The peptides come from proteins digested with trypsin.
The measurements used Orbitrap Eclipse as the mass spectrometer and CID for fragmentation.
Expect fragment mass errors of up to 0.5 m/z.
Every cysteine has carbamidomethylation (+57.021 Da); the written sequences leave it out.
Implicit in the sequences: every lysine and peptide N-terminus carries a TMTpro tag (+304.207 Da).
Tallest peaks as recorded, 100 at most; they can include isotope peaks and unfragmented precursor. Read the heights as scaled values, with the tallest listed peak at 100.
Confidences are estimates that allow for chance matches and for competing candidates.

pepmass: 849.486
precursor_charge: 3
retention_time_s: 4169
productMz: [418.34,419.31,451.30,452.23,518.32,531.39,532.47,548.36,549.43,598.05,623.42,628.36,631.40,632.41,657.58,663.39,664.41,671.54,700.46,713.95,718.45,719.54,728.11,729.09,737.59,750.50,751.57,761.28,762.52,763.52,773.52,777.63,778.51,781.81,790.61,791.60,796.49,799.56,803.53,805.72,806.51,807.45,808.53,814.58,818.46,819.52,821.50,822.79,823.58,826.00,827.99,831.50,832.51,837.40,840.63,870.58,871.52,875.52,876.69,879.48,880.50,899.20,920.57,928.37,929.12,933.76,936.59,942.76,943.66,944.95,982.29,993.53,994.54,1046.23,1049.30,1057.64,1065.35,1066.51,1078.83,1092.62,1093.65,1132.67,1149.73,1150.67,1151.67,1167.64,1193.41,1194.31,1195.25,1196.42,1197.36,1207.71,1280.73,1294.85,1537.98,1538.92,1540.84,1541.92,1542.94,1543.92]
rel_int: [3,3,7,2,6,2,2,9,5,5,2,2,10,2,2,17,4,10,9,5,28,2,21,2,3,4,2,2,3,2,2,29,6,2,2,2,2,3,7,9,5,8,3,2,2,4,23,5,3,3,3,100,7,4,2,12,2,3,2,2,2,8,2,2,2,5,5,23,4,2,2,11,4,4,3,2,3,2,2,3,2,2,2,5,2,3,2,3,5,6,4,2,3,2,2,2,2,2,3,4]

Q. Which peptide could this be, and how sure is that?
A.
  KSPAAMFLVGEGSPDK (confidence 99%)

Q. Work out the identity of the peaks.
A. b9²⁺ (777.63); b13²⁺ (942.76); b8²⁺ (728.11); y3 (663.39); b11²⁺ (870.58); y7 (993.53); b7²⁺ (671.54); y2-H2O (548.36); b10²⁺ (805.72); y5 (807.45); b12²⁺ (899.20); y1 (451.30); y6 (936.59); y3 13C (664.41); y7 13C (994.54); y4 (750.50); b1 (737.59); y8 (1092.62); y5 13C (808.53); y4 13C (751.57); y1 13C (452.23); y8 13C (1093.65)

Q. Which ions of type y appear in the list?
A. y1, y3, y4, y5, y6, y7 and y8.

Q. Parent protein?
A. Tubby-related protein 1 (TULP1, O00294), residues 218 to 233.

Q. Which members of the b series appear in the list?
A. b1, b7, b8, b9, b10, b11, b12 and b13.

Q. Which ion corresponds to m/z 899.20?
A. The ion observed at m/z 899.20 is b12²⁺. It represents the first 12 residues (KSPAAMFLVGEG), charge 2+.